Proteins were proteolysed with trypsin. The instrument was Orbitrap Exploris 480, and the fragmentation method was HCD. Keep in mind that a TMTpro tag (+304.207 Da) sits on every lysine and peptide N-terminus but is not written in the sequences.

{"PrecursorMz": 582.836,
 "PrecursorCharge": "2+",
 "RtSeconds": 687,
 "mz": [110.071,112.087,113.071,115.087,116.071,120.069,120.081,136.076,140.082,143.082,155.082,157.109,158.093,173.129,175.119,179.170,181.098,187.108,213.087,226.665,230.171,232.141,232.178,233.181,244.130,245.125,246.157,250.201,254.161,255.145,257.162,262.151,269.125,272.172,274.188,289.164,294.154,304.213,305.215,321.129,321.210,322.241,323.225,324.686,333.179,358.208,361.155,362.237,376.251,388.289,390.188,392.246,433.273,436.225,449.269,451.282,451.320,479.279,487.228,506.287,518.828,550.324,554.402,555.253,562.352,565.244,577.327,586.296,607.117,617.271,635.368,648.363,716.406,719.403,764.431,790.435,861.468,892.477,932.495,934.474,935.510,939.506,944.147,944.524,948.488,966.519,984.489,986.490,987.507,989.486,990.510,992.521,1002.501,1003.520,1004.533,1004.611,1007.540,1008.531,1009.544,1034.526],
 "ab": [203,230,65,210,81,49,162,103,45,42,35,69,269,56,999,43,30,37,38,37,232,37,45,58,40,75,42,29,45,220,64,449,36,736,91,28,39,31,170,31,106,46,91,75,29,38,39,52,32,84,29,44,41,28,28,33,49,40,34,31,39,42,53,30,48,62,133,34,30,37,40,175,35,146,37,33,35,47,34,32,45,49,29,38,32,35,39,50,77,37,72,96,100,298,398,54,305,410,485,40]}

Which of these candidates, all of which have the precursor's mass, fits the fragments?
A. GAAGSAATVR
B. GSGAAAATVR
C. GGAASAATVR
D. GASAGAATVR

B; GSGAAAATVR.

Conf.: very high
Fragment assignments: 175.119 (y1), 274.188 (y2), 716.406 (y8), 362.237 (b1), 449.269 (b2), 506.287 (b3), 577.327 (b4), 648.363 (b5), 719.403 (b6), 790.435 (b7), 157.109 (y1-H2O), 158.093 (y1-NH3), 257.162 (y2-NH3), 358.208 (y3-NH3), 244.130 (internal AAT), 112.087 (imm R-NH3), 305.215 (intact tag)